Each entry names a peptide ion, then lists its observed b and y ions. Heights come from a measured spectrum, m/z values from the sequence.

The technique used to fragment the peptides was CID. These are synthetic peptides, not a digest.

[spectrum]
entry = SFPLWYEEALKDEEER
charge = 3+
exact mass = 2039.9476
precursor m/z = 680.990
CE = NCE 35
Product m/z | Intensity | annotation
217.106 | 1 | y_3^2+
235.108 | 37 | b_2
304.162 | 7 | y_2
332.160 | 4 | b_3
339.140 | 1 | y_5^2+
403.188 | 6 | y_6^2+
433.204 | 3 | y_3
445.245 | 7 | b_4
459.730 | 2 | y_7^2+
495.249 | 5 | y_8^2+
562.247 | 5 | y_4
624.291 | 11 | y_10^2+
631.324 | 9 | b_5
677.274 | 1 | y_5
705.823 | 29 | y_11^2+
740.361 | 2 | b_12^2+
794.387 | 3 | b_6
798.862 | 100 | y_12^2+
804.883 | 1 | b_13^2+
805.369 | 3 | y_6
855.404 | 40 | y_13^2+
869.404 | 2 | b_14^2+
918.453 | 1 | y_7
923.430 | 1 | b_7
933.925 | 1 | b_15^2+
977.465 | 1 | y_15^2+
989.490 | 1 | y_8
1052.472 | 1 | b_8
1118.532 | 1 | y_9
1123.510 | 1 | b_9
1236.594 | 2 | b_10
1247.575 | 1 | y_10
1364.688 | 1 | b_11

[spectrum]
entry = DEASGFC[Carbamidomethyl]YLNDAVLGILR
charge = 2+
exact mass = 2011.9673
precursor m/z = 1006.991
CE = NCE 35
Product m/z | Intensity | annotation
288.203 | 5 | y_2
316.114 | 2 | b_3
401.287 | 6 | y_3
403.146 | 3 | b_4
458.309 | 53 | y_4
460.167 | 9 | b_5
485.788 | 2 | y_9^2+
542.330 | 4 | y_10^2+
571.393 | 100 | y_5
607.236 | 10 | b_6
670.461 | 28 | y_6
703.877 | 6 | y_12^2+
741.498 | 29 | y_7
767.266 | 16 | b_7
777.411 | 4 | y_13^2+
805.922 | 11 | y_14^2+
849.438 | 37 | y_15^2+
856.525 | 33 | y_8
884.956 | 47 | y_16^2+
930.330 | 28 | b_8
949.477 | 9 | y_17^2+
970.568 | 75 | y_9
1043.414 | 22 | b_9
1083.652 | 51 | y_10
1157.457 | 12 | b_10
1246.715 | 32 | y_11
1272.484 | 21 | b_11
1343.521 | 15 | b_12
1406.746 | 49 | y_12
1442.589 | 28 | b_13
1553.814 | 11 | y_13
1555.673 | 22 | b_14
1610.836 | 21 | y_14
1612.695 | 8 | b_15
1697.868 | 3 | y_15
1725.779 | 26 | b_16
1838.863 | 10 | b_17

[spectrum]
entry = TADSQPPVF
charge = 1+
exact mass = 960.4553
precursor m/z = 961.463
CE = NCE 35
Product m/z | Intensity | annotation
288.119 | 1 | b_3
362.207 | 3 | y_3
375.151 | 1 | b_4
459.260 | 100 | y_4
503.210 | 1 | b_5
587.319 | 1 | y_5
600.262 | 3 | b_6
674.351 | 1 | y_6
697.315 | 1 | b_7
789.378 | 1 | y_7
796.384 | 23 | b_8
860.415 | 1 | y_8

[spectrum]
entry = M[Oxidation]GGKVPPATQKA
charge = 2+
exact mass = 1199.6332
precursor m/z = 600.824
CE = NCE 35
Product m/z | Intensity | annotation
205.064 | 8 | b_2
218.150 | 6 | y_2
262.086 | 3 | b_3
346.208 | 6 | y_3
390.181 | 19 | b_4
428.223 | 4 | b_9^2+
447.256 | 14 | y_4
470.285 | 8 | y_9^2+
489.249 | 74 | b_5
498.795 | 11 | y_10^2+
527.306 | 2 | y_11^2+
615.346 | 7 | y_6
712.399 | 100 | y_7
754.392 | 30 | b_8
811.467 | 28 | y_8
855.439 | 12 | b_9
983.498 | 28 | b_10

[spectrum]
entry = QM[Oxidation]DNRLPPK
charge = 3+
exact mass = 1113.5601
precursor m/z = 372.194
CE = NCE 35
Product m/z | Intensity | annotation
147.113 | 4 | y_1
171.113 | 2 | y_3^2+
244.166 | 8 | y_2
276.101 | 7 | b_2
331.140 | 6 | b_5^2+
341.218 | 23 | y_3
362.727 | 100 | y_6^2+
387.682 | 3 | b_6^2+
391.128 | 16 | b_3
420.240 | 19 | y_7^2+
436.208 | 6 | b_7^2+
454.302 | 2 | y_4
484.735 | 14 | b_8^2+
493.758 | 8 | y_8^2+
505.171 | 1 | b_4
774.356 | 1 | b_6
871.409 | 1 | b_7

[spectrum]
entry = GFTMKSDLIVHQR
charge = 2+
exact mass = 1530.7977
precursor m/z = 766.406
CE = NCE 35
Product m/z | Intensity | annotation
303.178 | 8 | y_2
306.145 | 17 | b_3
383.240 | 1 | y_6^2+
384.173 | 1 | b_7^2+
437.185 | 4 | b_4
440.236 | 33 | y_3
484.270 | 2 | y_8^2+
497.257 | 1 | b_9^2+
539.305 | 43 | y_4
548.317 | 15 | y_9^2+
565.280 | 5 | b_5
613.837 | 11 | y_10^2+
615.321 | 1 | b_11^2+
652.312 | 30 | b_6
652.389 | 30 | y_5
664.361 | 24 | y_11^2+
679.350 | 4 | b_12^2+
737.895 | 7 | y_12^2+
880.423 | 38 | b_8
880.500 | 38 | y_7
967.532 | 100 | y_8
993.507 | 16 | b_9
1092.576 | 20 | b_10
1095.627 | 28 | y_9
1226.667 | 7 | y_10
1229.635 | 12 | b_11
1327.715 | 1 | y_11
1357.693 | 9 | b_12

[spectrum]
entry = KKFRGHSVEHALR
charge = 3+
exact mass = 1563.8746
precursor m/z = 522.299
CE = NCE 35
Product m/z | Intensity | annotation
175.119 | 21 | y_1
248.653 | 7 | y_4^2+
257.197 | 3 | b_2
288.203 | 13 | y_2
309.198 | 3 | b_5^2+
313.174 | 8 | y_5^2+
359.240 | 16 | y_3
362.709 | 9 | y_6^2+
377.727 | 16 | b_6^2+
404.266 | 5 | b_3
406.225 | 25 | y_7^2+
421.243 | 14 | b_7^2+
470.777 | 40 | b_8^2+
474.754 | 12 | y_8^2+
496.299 | 31 | y_4
503.265 | 58 | y_9^2+
535.299 | 18 | b_9^2+
560.367 | 7 | b_4
581.315 | 14 | y_10^2+
603.828 | 1 | b_10^2+
617.388 | 5 | b_5
625.342 | 25 | y_5
639.347 | 12 | b_11^2+
654.850 | 35 | y_11^2+
695.889 | 30 | b_12^2+
718.897 | 100 | y_12^2+
724.410 | 13 | y_6
754.447 | 9 | b_6
811.442 | 11 | y_7
1005.522 | 1 | y_9
1069.590 | 4 | b_9
1161.624 | 1 | y_10

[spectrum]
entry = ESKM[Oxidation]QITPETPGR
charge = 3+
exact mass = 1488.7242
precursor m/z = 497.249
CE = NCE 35
Product m/z | Intensity | annotation
165.100 | 1 | y_3^2+
173.092 | 1 | b_3^2+
175.119 | 1 | y_1
217.082 | 1 | b_2
232.140 | 1 | y_2
246.610 | 1 | b_4^2+
280.145 | 1 | y_5^2+
328.672 | 92 | y_6^2+
345.177 | 1 | b_3
367.181 | 5 | b_6^2+
379.196 | 21 | y_7^2+
417.705 | 40 | b_7^2+
430.241 | 5 | y_4
435.738 | 2 | y_8^2+
466.231 | 1 | b_8^2+
492.212 | 1 | b_4
530.753 | 2 | b_9^2+
559.283 | 3 | y_5
573.285 | 1 | y_10^2+
581.276 | 1 | b_10^2+
620.271 | 1 | b_5
637.332 | 1 | y_11^2+
656.336 | 100 | y_6
658.314 | 4 | b_12^2+
680.848 | 2 | y_12^2+
733.355 | 3 | b_6
757.384 | 12 | y_7
834.403 | 9 | b_7
870.468 | 1 | y_8
1060.498 | 1 | b_9

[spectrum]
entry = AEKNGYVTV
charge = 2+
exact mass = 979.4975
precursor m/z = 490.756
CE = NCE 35
Product m/z | Intensity | annotation
201.087 | 31 | b_2
219.134 | 69 | y_2
222.116 | 1 | b_4^2+
318.202 | 12 | y_3
329.182 | 4 | b_3
332.158 | 1 | b_6^2+
381.693 | 4 | b_7^2+
432.217 | 84 | b_8^2+
443.225 | 5 | b_4
455.237 | 4 | y_8^2+
500.246 | 4 | b_5
538.287 | 2 | y_5
652.330 | 7 | y_6
663.310 | 26 | b_6
762.378 | 100 | b_7
780.425 | 53 | y_7
863.426 | 29 | b_8
909.468 | 1 | y_8

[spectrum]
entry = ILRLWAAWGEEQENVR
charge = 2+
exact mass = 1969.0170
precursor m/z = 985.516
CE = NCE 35
Product m/z | Intensity | annotation
383.277 | 19 | b_3
388.230 | 30 | y_3
496.361 | 7 | b_4
517.273 | 6 | y_4
534.311 | 1 | b_9^2+
573.762 | 4 | y_9^2+
609.281 | 2 | y_10^2+
645.331 | 70 | y_5
663.354 | 1 | b_11^2+
682.440 | 20 | b_5
727.383 | 1 | b_12^2+
753.477 | 33 | b_6
774.374 | 68 | y_6
791.904 | 6 | b_13^2+
794.381 | 2 | y_13^2+
824.514 | 57 | b_7
848.926 | 5 | b_14^2+
872.432 | 26 | y_14^2+
898.460 | 9 | b_15^2+
903.417 | 17 | y_7
928.974 | 15 | y_15^2+
960.438 | 74 | y_8
1010.593 | 56 | b_8
1067.615 | 13 | b_9
1146.517 | 88 | y_9
1196.657 | 92 | b_10
1217.555 | 88 | y_10
1288.592 | 87 | y_11
1325.700 | 100 | b_11
1453.759 | 15 | b_12
1474.671 | 67 | y_12
1582.801 | 64 | b_13
1587.755 | 66 | y_13
1696.844 | 23 | b_14
1743.856 | 1 | y_14
1795.913 | 39 | b_15

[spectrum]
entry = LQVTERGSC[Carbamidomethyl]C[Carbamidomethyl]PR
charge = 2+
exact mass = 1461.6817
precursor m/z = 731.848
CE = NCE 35
Product m/z | Intensity | annotation
242.150 | 33 | b_2
272.172 | 33 | y_2
341.218 | 19 | b_3
364.208 | 3 | b_6^2+
392.719 | 1 | b_7^2+
432.202 | 18 | y_3
436.235 | 10 | b_8^2+
442.266 | 29 | b_4
446.697 | 100 | y_7^2+
511.219 | 17 | y_8^2+
516.251 | 6 | b_9^2+
561.743 | 17 | y_9^2+
571.309 | 12 | b_5
592.233 | 25 | y_4
596.266 | 8 | b_10^2+
611.277 | 19 | y_10^2+
675.306 | 25 | y_11^2+
679.265 | 38 | y_5
727.410 | 10 | b_6
736.286 | 74 | y_6
784.431 | 9 | b_7
871.463 | 16 | b_8
892.388 | 8 | y_7
1031.494 | 21 | b_9
1191.525 | 46 | b_10
1221.546 | 10 | y_10
1288.577 | 45 | b_11

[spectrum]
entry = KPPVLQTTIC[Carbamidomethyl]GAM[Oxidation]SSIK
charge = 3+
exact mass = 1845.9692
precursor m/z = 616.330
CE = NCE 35
Product m/z | Intensity | annotation
174.118 | 1 | y_3^2+
226.155 | 5 | b_2
260.197 | 5 | y_2
268.184 | 2 | b_5^2+
291.152 | 1 | y_5^2+
323.208 | 2 | b_3
332.213 | 2 | b_6^2+
347.229 | 3 | y_3
355.181 | 7 | y_7^2+
422.276 | 5 | b_4
433.261 | 9 | b_8^2+
434.261 | 9 | y_4
435.196 | 1 | y_8^2+
489.803 | 16 | b_9^2+
491.738 | 13 | y_9^2+
535.360 | 10 | b_5
542.262 | 13 | y_10^2+
569.818 | 44 | b_10^2+
581.296 | 67 | y_5
592.786 | 13 | y_11^2+
598.329 | 100 | b_11^2+
633.847 | 4 | b_12^2+
652.333 | 9 | y_6
656.815 | 4 | y_12^2+
663.419 | 8 | b_6
707.365 | 8 | b_13^2+
709.355 | 41 | y_7
713.357 | 10 | y_13^2+
750.881 | 19 | b_14^2+
762.892 | 8 | y_14^2+
764.466 | 8 | b_7
811.418 | 13 | y_15^2+
865.514 | 15 | b_8
869.386 | 59 | y_8
978.598 | 10 | b_9
982.470 | 7 | y_9
1083.517 | 2 | y_10
1138.629 | 2 | b_10
1184.565 | 1 | y_11
1195.650 | 1 | b_11
1266.688 | 1 | b_12
1524.776 | 1 | y_14

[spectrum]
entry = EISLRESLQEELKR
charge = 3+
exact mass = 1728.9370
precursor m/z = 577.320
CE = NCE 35
Product m/z | Intensity | annotation
175.119 | 3 | y_1
208.653 | 1 | y_3^2+
243.134 | 3 | b_2
273.174 | 1 | y_4^2+
300.179 | 1 | b_5^2+
303.214 | 4 | y_2
330.166 | 1 | b_3
337.695 | 3 | y_5^2+
364.701 | 1 | b_6^2+
401.725 | 5 | y_6^2+
408.217 | 1 | b_7^2+
416.298 | 10 | y_3
443.250 | 1 | b_4
458.267 | 4 | y_7^2+
464.759 | 1 | b_8^2+
501.783 | 6 | y_8^2+
528.788 | 2 | b_9^2+
545.341 | 13 | y_4
593.309 | 1 | b_10^2+
599.351 | 1 | b_5
644.354 | 4 | y_10^2+
657.830 | 2 | b_11^2+
674.383 | 29 | y_5
700.896 | 7 | y_11^2+
714.372 | 1 | b_12^2+
728.394 | 3 | b_6
744.412 | 100 | y_12^2+
778.420 | 2 | b_13^2+
800.954 | 2 | y_13^2+
802.442 | 13 | y_6
815.426 | 4 | b_7
915.526 | 1 | y_7
928.510 | 4 | b_8
1002.558 | 1 | y_8
1056.568 | 1 | b_9
1131.600 | 1 | y_9
1185.611 | 1 | b_10
1314.654 | 1 | b_11
1427.738 | 1 | b_12

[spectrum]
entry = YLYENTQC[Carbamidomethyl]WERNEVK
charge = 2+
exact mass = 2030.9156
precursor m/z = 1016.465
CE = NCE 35
Product m/z | Intensity | annotation
440.218 | 4 | b_3
489.267 | 14 | y_4
560.764 | 6 | y_8^2+
624.793 | 7 | y_9^2+
645.368 | 32 | y_5
675.317 | 36 | y_10^2+
683.304 | 11 | b_5
732.338 | 53 | y_11^2+
772.335 | 17 | b_11^2+
774.410 | 40 | y_6
784.351 | 20 | b_6
796.860 | 42 | y_12^2+
829.357 | 54 | b_12^2+
878.391 | 100 | y_13^2+
893.878 | 49 | b_13^2+
912.410 | 49 | b_7
943.412 | 85 | b_14^2+
960.490 | 90 | y_7
1072.440 | 19 | b_8
1120.520 | 47 | y_8
1248.579 | 15 | y_9
1258.520 | 20 | b_9
1349.627 | 22 | y_10
1387.562 | 30 | b_10
1463.670 | 19 | y_11
1543.663 | 39 | b_11
1592.712 | 14 | y_12
1657.706 | 12 | b_12
1755.776 | 15 | y_13
1786.749 | 68 | b_13
1885.817 | 44 | b_14